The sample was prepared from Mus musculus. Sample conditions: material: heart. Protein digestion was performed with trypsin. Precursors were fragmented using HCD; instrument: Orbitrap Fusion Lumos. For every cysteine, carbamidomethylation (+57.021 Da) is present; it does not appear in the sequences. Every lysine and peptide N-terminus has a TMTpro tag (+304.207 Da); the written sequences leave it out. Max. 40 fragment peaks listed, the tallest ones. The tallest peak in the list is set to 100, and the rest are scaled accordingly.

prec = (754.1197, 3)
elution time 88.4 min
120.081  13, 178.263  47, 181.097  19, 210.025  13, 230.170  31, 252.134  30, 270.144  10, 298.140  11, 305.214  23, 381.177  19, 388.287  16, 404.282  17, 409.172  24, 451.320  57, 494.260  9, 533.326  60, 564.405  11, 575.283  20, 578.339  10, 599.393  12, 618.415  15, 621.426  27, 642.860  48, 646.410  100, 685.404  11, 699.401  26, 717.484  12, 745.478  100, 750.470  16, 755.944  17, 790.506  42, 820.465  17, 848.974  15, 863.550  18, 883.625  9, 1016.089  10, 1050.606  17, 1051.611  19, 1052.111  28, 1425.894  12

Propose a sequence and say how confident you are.
1. GKTMEEILEGLK	0.99

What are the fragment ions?
y1 = 451.320, b6^2 = 642.860, y3 = 621.426, b7^2 = 699.401, tag ion = 305.214, y5 = 863.550, b8^2 = 755.944, b9^2 = 820.465, y4 = 750.470, b10^2 = 848.974, y2 = 564.405, b5^2 = 578.339